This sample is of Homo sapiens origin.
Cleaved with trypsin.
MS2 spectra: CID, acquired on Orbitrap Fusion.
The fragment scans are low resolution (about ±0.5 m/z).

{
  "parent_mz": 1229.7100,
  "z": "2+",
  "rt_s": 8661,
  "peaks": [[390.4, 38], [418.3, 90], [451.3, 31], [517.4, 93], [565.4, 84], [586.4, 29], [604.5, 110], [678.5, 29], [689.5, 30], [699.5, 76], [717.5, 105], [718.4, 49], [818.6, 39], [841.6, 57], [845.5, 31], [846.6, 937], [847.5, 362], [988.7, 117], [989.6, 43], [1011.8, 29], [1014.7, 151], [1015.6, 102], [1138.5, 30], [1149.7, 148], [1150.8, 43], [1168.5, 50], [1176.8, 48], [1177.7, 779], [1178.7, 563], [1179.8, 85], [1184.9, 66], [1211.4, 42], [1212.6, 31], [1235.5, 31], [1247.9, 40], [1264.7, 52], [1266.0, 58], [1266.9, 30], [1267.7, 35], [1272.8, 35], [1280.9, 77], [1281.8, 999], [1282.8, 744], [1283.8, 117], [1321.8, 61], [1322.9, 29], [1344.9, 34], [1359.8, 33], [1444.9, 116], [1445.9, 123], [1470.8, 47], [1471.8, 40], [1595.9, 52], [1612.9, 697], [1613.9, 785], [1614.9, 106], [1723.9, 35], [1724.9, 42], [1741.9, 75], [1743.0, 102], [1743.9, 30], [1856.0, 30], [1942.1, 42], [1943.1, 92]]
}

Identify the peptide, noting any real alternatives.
{"[TMTpro]-IVSLEPAYPPVFYLNK[TMTpro]": "almost certain, 99%"}

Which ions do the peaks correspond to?
390.4 is a1, 418.3 is b1, 451.3 is y1, 517.4 is b2, 565.4 is y2, 586.4 is b3-H2O, 604.5 is b3, 678.5 is y3, 689.5 is a4, 699.5 is b4-H2O, 717.5 is b4, 718.4 is b4+i, 818.6 is a5, 841.6 is y4, 846.6 is b5, 847.5 is b5+i, 988.7 is y5, 989.6 is y5+i, 1014.7 is b7, 1015.6 is b7+i, 1149.7 is a8, 1177.7 is b8, 1178.7 is b8+i, 1184.9 is y7, 1264.7 is y8-NH3, 1281.8 is y8, 1282.8 is y8+i, 1444.9 is y9, 1445.9 is y9+i, 1470.8 is b11, 1471.8 is b11+i, 1595.9 is y11-NH3, 1612.9 is y11, 1613.9 is y11+i, 1723.9 is y12-H2O, 1724.9 is y12-NH3, 1741.9 is y12, 1942.1 is y14

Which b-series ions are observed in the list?
b1, b2, b3, b4, b5, b7, b8 and b11.

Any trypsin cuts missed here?
None were missed.